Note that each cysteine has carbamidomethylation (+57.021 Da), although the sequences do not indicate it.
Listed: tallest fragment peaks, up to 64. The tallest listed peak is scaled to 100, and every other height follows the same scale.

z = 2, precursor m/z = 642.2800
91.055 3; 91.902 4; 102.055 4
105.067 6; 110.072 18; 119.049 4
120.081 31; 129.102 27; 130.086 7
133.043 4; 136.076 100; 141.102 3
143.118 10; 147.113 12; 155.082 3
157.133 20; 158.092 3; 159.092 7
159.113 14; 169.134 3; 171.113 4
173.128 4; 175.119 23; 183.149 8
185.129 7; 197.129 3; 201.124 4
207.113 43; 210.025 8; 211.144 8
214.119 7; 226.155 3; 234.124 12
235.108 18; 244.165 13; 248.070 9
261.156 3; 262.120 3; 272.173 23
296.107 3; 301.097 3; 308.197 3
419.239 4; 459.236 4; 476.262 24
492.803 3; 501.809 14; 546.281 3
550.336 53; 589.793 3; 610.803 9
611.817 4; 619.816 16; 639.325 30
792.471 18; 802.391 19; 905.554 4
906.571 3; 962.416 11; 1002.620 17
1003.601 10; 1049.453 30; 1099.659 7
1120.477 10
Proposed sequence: YASCYYGPFR
Match confidence: 99%
Formula: C60H78N14O16S; Calculated mass: 1282.5441 Da; Neutral mass: 1282.545 Da; Order taken from the database: Y1-A2, P8-F9
Fragment matches:
91.055 3 [none]; 91.902 4 [none]; 102.055 4 [none]
105.067 6 [none]; 110.072 18 [none]; 119.049 4 [none]
120.081 31 [F immonium]; 129.102 27 [none]; 130.086 7 [none]
133.043 4 [C(cam) immonium]; 136.076 100 [Y immonium]; 141.102 3 [none]
143.118 10 [none]; 147.113 12 [none]; 155.082 3 [int(GP)]
157.133 20 [none]; 158.092 3 [y1-NH3]; 159.092 7 [none]
159.113 14 [none]; 169.134 3 [none]; 171.113 4 [none]
173.128 4 [none]; 175.119 23 [y1]; 183.149 8 [none]
185.129 7 [none]; 197.129 3 [none]; 201.124 4 [none]
207.113 43 [a2]; 210.025 8 [none]; 211.144 8 [none]
214.119 7 [none]; 226.155 3 [none]; 234.124 12 [none]
235.108 18 [b2]; 244.165 13 [none]; 248.070 9 [int(SC)]
261.156 3 [none]; 262.120 3 [none]; 272.173 23 [none]
296.107 3 [none]; 301.097 3 [none]; 308.197 3 [none]
419.239 4 [y3]; 459.236 4 [y4-NH3]; 476.262 24 [y4]
492.803 3 [none]; 501.809 14 [none]; 546.281 3 [none]
550.336 53 [none]; 589.793 3 [none]; 610.803 9 [none]
611.817 4 [none]; 619.816 16 [none]; 639.325 30 [y5]
792.471 18 [none]; 802.391 19 [y6]; 905.554 4 [none]
906.571 3 [none]; 962.416 11 [y7]; 1002.620 17 [none]
1003.601 10 [none]; 1049.453 30 [y8]; 1099.659 7 [none]
1120.477 10 [none]

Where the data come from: Digestion was done with trypsin. For these measurements the instrument was Q Exactive HF and fragmentation was done by HCD.